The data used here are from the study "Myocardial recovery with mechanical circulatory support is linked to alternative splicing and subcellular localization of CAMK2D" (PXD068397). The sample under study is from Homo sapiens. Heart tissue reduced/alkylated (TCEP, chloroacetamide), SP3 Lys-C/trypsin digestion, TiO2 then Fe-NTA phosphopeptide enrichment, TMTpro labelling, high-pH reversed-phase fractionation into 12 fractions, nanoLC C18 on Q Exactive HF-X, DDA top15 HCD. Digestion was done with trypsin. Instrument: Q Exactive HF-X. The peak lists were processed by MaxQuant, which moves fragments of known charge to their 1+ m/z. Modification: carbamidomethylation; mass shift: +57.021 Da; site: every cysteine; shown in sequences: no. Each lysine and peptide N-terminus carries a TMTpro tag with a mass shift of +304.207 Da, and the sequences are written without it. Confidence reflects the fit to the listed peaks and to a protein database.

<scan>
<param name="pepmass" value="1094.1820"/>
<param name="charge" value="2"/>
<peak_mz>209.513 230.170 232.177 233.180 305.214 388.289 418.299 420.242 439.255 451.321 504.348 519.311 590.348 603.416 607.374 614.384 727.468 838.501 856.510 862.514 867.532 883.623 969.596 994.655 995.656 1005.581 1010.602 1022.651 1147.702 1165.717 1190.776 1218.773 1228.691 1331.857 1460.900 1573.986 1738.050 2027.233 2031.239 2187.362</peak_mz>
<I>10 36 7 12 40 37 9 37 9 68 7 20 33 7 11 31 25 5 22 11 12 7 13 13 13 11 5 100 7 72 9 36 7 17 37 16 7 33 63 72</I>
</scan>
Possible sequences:
1) DVAKPVIELYK, 0.99
Precursor mass error: -0.1 ppm | Explained intensity: 72% | Backbone bonds with an ion: 9 of 10 | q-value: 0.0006 | Order not fixed by the main ion series: P5-V6
Peak labels: cleaved tag (305.21), b1 (420.24), internal PVIE (439.26), y1 (451.32), internal AK (504.35), b2 (519.31), b3 (590.35), internal VAK (603.42), y2 (614.38), y3 (727.47), y4-H2O (838.50), y4 (856.51), y5 (969.60), a4 (994.66), a4+i (995.66), b4 (1022.65), y7-H2O (1147.70), y7 (1165.72), a6 (1190.78), b6 (1218.77), b7 (1331.86), b8 (1460.90), b9 (1573.99), precursor (2187.36)